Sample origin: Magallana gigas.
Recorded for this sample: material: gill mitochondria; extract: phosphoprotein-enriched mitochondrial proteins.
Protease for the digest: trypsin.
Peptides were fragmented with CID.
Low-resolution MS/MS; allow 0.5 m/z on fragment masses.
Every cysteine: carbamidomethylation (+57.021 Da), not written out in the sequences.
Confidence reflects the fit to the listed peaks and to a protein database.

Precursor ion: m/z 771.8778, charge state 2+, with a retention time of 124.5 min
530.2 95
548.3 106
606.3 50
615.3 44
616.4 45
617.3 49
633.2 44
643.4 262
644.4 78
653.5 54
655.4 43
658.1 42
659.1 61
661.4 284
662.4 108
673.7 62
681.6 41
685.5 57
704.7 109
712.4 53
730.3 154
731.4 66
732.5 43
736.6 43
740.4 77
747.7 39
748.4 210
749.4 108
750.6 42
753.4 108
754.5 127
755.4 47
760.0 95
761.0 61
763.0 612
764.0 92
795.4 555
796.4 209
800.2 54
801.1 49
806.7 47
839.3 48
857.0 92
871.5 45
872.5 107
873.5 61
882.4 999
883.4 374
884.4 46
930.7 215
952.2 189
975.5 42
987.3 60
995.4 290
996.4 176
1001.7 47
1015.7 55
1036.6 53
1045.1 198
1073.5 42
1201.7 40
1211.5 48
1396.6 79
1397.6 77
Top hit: ATFDLLSPDCLYK (0.99)
Molecular formula: C70H107N15O22S
Monoisotopic mass: 1541.7436 Da
Bond coverage: 5 of 12
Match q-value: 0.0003
Stretches of unproven order: T2-L5, P8-Y12
Assigned peaks: 530.2 (b5-18); 548.3 (b5); 643.4 (b6-18); 644.4 (b6-18 isotope); 661.4 (b6); 662.4 (b6 isotope); 730.3 (b7-18); 731.4 (b7-18 isotope); 736.6 (y12^2+); 748.4 (b7); 749.4 (b7 isotope); 763.0 (precursor-18^2+); 795.4 (y6); 796.4 (y6 isotope); 882.4 (y7); 883.4 (y7 isotope); 995.4 (y8); 996.4 (y8 isotope); 1396.6 (b12); 1397.6 (b12 isotope)